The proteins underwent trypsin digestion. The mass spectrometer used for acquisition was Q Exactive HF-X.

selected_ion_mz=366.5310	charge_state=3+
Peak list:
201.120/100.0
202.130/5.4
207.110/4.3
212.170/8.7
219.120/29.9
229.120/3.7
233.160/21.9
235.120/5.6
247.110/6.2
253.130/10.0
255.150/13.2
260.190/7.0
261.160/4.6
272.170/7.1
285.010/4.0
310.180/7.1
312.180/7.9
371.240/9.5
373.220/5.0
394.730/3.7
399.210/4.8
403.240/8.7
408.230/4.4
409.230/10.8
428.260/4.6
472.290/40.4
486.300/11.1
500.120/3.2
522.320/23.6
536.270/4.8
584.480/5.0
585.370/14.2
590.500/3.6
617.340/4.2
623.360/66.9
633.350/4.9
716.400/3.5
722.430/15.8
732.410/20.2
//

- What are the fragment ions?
  253.13 y2; 409.23 y3; 522.32 y4; 623.36 y5; 312.18 y5++; 722.43 y6; 229.12 b2; 235.12 y2-H2O; 201.12 a2; 247.11 internal M(+15.99)V; 371.24 internal TIR

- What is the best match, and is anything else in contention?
    DIM(+15.99)VTIRPH (prob. 99%)